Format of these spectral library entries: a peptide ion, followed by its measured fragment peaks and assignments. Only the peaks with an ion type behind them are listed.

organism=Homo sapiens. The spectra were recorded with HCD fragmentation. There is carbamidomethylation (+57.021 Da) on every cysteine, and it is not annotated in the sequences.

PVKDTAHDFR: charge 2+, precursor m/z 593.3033
110.071 1.23 (immonium H)
120.081 1.02 (immonium F)
169.134 33.23 (a2)
175.119 8.36 (y1)
197.128 10.72 (b2)
228.171 3.62 (internal VK)
244.129 3.50 (internal KD)
253.093 3.34 (internal HD)
305.161 3.88 (y2-17)
322.187 100.00 (y2)
325.222 1.36 (b3)
416.217 1.14 (internal KDTA)
422.238 3.22 (b4-18)
425.178 1.61 (internal DTAH)
437.215 5.76 (y3)
440.250 4.37 (b4)
495.245 3.64 (y8(2+))
574.271 5.68 (y4)
612.334 3.12 (b6)
645.315 6.29 (y5)
746.358 29.03 (y6)
844.365 1.52 (y7-17)
861.386 24.74 (y7)
864.422 7.31 (b8)
989.481 25.59 (y8)
1088.542 3.85 (y9)
Assignment confidence: very strong, 99%